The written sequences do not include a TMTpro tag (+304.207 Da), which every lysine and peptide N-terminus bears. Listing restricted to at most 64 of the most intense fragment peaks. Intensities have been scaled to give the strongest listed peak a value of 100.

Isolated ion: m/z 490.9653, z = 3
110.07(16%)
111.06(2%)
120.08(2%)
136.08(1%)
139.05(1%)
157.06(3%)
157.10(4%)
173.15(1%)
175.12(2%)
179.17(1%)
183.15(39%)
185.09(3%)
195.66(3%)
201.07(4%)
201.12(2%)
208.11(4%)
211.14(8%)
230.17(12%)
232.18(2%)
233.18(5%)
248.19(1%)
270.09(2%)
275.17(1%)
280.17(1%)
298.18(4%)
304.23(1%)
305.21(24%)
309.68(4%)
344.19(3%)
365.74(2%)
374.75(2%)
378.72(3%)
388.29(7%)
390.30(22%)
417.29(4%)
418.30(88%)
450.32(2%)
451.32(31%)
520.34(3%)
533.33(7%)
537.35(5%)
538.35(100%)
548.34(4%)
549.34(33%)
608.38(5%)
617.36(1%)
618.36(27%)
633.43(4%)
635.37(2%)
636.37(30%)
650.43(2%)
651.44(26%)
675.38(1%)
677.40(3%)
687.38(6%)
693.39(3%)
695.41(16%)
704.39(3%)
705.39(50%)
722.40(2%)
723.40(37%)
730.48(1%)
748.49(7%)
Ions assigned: 538.35 y2 | 418.30 b1 | 705.39 b4-H2O | 183.15 internal PL-CO | 723.40 b4 | 549.34 b2 | 451.32 y1 | 636.37 b3 | 618.36 b3-H2O | 651.44 y3 | 305.21 tag ion | 390.30 a1 | 695.41 a4 | 211.14 internal PL | 748.49 y4 | 608.38 a3 | 633.43 y3-H2O | 157.10 internal SP-CO | 298.18 internal SPL | 520.34 y2-H2O | 185.09 internal SP | 201.12 internal LS | 365.74 y4-H2O^2 | 374.75 y4^2 | 730.48 y4-H2O | 280.17 internal SPL-H2O
Best hit: IMSSPLSK
Estimated confidence: secure
PTMs: only the fixed ones
Elemental formula: C53[13C]14H117N11[15N]4O18S
Theoretical neutral mass: 1469.8773 Da
Precursor mass error: -2.2 ppm
Intensity explained: 82%
Bonds covered: 7 of 7
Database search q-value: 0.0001
Observed mass: 1469.874 Da

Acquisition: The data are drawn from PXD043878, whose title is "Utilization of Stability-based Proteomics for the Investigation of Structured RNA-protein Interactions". This sample is of Homo sapiens origin. Enzyme: trypsin. The fragmentation method was HCD, and the measurements were made on Orbitrap Exploris 480.